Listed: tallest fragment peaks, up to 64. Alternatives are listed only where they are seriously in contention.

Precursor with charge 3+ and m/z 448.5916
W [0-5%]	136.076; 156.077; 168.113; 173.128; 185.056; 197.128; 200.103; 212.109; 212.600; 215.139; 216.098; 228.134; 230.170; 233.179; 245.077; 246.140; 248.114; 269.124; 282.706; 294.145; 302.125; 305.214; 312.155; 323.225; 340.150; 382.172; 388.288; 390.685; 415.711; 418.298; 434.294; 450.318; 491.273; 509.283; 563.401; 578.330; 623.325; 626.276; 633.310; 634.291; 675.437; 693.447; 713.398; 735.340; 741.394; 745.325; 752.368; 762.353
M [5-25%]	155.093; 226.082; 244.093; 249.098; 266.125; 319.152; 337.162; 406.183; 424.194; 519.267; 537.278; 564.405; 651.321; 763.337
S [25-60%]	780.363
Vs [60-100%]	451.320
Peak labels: internal QA = 200.10, b4²⁺ = 212.60, internal NE-CO = 216.10, internal NE-H2O = 226.08, internal IN = 228.13, internal NE = 244.09, b2-H2O = 248.11, b2-NH3 = 249.10, b2 = 266.13, y2²⁺ = 282.71, intact tag = 305.21, b3-H2O = 319.15, b3 = 337.16, b7-NH3²⁺ = 382.17, b7²⁺ = 390.69, b4-H2O = 406.18, b4 = 424.19, y1-NH3 = 434.29, y1 = 451.32, a5 = 509.28, b5-H2O = 519.27, b5 = 537.28, y2 = 564.41, a6 = 623.33, b6-H2O = 633.31, b6-NH3 = 634.29, b6 = 651.32, y3-H2O = 675.44, y3 = 693.45, a7 = 752.37, b7-H2O = 762.35, b7-NH3 = 763.34, b7 = 780.36
ID: HQASINELK(tmtpro)
Assignment confidence: 0.99
Not ruled out: -
Elemental formula: C52[13C]7H99N15[15N]2O18
Calculated monoisotopic mass: 1342.7530 Da
Precursor mass error: +0.0 ppm
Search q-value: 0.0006
Protein: Band 4.1-like protein 1 (Epb41l1, Q9Z2H5)
Precursor neutral mass: 1342.753 Da

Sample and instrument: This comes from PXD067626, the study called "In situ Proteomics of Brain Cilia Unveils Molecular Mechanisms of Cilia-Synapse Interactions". Sampled organism(s): Mus musculus. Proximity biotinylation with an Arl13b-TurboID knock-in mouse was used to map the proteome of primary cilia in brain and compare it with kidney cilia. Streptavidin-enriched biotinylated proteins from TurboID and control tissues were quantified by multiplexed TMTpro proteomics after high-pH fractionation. The sample: extract: streptavidin-enriched biotinylated proteins; fraction: fraction 4. The proteins were cleaved with trypsin. How were the ions fragmented? By HCD.